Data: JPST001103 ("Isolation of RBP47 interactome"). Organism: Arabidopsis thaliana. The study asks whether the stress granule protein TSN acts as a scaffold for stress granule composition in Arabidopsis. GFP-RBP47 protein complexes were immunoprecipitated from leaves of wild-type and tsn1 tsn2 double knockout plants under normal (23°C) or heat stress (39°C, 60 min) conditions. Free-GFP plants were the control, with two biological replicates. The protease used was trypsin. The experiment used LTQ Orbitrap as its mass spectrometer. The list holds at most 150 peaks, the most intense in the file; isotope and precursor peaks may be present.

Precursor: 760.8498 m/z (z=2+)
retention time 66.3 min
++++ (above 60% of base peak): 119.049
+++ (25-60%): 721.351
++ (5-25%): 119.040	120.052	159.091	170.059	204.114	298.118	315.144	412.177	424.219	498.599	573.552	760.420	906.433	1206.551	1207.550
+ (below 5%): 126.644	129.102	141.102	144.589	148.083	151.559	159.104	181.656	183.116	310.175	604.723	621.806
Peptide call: WQWNGQPAENYK (0.90)
Mods: none; Monoisotopic mass: 1519.6844 Da; Mass error: +0.4 ppm; Share of listed intensity explained: 40%; Measured neutral mass: 1519.685 Da; Specificity: one end was not made by the enzyme
Annotation: {"310.175": "y2+", "424.219": "y3+", "721.351": "y6+", "906.433": "y8+", "1206.551": "y10+", "315.144": "b2+", "129.102": "y1-H2O+", "298.118": "b2-NH3+", "159.091": "immonium W", "1207.550": "y10+ iso1"}